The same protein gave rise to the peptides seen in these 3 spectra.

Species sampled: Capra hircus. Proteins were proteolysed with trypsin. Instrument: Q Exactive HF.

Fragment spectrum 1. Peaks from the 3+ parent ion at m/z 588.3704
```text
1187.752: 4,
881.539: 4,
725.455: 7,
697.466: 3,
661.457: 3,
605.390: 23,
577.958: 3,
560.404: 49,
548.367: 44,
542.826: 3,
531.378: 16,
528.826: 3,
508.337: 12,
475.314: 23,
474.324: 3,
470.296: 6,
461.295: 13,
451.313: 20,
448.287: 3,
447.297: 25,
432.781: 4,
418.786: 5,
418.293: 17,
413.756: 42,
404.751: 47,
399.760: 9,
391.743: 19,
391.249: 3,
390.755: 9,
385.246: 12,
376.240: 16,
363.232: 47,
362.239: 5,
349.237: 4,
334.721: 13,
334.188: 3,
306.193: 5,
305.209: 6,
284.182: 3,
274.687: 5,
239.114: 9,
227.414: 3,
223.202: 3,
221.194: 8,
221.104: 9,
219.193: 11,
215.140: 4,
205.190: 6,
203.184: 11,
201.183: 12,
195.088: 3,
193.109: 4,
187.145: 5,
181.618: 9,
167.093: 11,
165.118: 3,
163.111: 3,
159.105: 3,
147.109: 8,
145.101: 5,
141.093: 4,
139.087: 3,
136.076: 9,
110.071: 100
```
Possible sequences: {"[+304.2054]-LIH[+57.0215]TLYLPK[+304.2054]": "highly likely"}
Peak labels: imm H 110.071, b4-H2O^2+ 404.751, b3^2+ 363.232, y2 548.367, b4^2+ 413.756, y1 451.313, b1 418.293, b2 531.378, b5-H2O^2+ 461.295, imm Y 136.076, b3 725.455, whole tag 305.209, b5^2+ 470.296, y2^2+ 274.687, b6-H2O^2+ 542.826, a3 697.466, y3 661.457

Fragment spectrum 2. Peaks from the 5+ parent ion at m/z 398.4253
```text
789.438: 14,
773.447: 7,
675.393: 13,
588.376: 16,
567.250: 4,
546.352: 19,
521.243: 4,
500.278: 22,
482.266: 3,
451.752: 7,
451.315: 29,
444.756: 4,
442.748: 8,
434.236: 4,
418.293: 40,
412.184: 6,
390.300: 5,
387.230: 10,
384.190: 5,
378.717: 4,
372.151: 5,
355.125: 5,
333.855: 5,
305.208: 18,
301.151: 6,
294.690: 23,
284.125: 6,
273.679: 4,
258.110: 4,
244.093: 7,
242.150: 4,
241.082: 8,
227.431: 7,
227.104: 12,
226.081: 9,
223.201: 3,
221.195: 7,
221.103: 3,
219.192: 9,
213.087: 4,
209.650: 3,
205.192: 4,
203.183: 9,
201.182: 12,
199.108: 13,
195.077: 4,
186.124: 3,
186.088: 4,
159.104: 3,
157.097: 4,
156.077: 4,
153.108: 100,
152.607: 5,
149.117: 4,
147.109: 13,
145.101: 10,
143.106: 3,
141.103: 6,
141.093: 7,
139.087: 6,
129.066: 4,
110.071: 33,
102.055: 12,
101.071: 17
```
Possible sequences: {"[+304.2054]-LQENVTPEGQHK[+304.2054]": "almost certain"}
Peak labels: b1 418.293, imm H 110.071, y1 451.315, y2^2+ 294.690, y6^2+ 500.278, b2 546.352, imm Q 101.071, y2 588.376, b4 789.438, b3 675.393, imm E 102.055, y4^2+ 387.230, y5-H2O^2+ 442.748, y4 773.447, y5^2+ 451.752, int. PEG 284.125, int. PEGQ 412.184, int. QEN 372.151, y6^3+ 333.855, a1 390.300, y4-NH3^2+ 378.717

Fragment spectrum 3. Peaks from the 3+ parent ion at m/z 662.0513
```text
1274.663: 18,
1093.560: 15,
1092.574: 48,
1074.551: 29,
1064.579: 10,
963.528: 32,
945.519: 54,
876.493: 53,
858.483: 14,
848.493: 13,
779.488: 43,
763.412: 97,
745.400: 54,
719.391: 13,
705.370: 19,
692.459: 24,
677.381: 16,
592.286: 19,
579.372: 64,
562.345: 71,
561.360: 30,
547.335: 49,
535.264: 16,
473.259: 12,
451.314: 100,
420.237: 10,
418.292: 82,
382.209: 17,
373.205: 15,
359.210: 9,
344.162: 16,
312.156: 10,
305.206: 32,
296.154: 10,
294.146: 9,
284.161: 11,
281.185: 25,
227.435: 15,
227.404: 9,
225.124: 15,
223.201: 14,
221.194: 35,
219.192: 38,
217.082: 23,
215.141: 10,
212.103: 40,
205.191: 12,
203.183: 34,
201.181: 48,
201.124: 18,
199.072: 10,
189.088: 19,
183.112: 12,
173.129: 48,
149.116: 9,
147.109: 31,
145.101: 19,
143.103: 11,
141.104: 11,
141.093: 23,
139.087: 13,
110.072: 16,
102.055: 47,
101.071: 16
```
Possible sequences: {"[+304.2054]-LEDTLSELSIQK[+304.2054]": "almost certain"}
Peak labels: y1 451.314, b4 763.412, b1 418.292, y2-NH3 562.345, y2 579.372, b4-H2O 745.400, b6-H2O 945.519, b5 876.493, b2 547.335, int. LS-CO 173.129, b7 1092.574, imm E 102.055, y4 779.488, b6 963.528, y2-H2O 561.360, b7-H2O 1074.551, y3 692.459, int. DT 217.082, int. DT-CO 189.088, b9-H2O 1274.663, int. LS 201.124, imm Q 101.071, b5-H2O 858.483, a5 848.493, y10^2+ 719.391, int. LS-H2O 183.112, int. DT-H2O 199.072

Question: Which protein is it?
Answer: Serpin domain-containing protein (LOC102186111, A0A452ELS1).

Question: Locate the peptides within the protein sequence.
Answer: LQENVTPEGQHK (26-37), LIHTLYLPK (303-311), LEDTLSELSIQK (320-331).

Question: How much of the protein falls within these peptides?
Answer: That is 33 of 416 residues, so 8%.